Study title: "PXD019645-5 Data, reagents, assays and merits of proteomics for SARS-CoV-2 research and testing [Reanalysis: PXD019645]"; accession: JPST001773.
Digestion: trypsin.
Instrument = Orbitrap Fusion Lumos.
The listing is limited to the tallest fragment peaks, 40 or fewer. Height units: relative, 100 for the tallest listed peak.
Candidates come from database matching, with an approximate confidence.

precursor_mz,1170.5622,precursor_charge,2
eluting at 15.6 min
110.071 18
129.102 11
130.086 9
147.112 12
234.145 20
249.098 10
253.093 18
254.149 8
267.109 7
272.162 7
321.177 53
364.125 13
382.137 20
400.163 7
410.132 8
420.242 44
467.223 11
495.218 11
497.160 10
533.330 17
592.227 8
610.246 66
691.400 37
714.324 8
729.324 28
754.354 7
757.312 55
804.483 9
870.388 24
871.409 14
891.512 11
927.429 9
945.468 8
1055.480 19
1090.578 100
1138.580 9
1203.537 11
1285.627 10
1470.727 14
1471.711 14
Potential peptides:
1) LDEHDFLGQFSC[Carbamidomethyl]SLGTIVSSK: 99%
Chemical formula: C102H158N26O35S
Monoisotopic mass: 2339.1104 Da
Cleavages seen: 15 of 20
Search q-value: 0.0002
Observed mass: 2339.110 Da
Order not fixed by the main ion series: L1-H4, S11-C12, G15-T16
Fragment ions:
  147.112 y1
  234.145 y2
  321.177 y3
  420.242 y4
  533.330 y5
  691.400 y7
  804.483 y8
  891.512 y9
  1138.580 y11
  1285.627 y12
  1470.727 y14
  495.218 b4
  610.246 b5
  757.312 b6
  870.388 b7
  927.429 b8
  1055.480 b9
  129.102 y1-H2O
  130.086 y1-NH3
  592.227 b5-H2O
  467.223 a4
  729.324 a6
  249.098 EH-H2O internal
  253.093 HD internal
  254.149 LGT-H2O internal
  267.109 EH internal
  272.162 LGT internal
  364.125 DEH-H2O internal
  382.137 DEH internal
  400.163 HDF internal
  497.160 DEHD internal
  110.071 Imm-H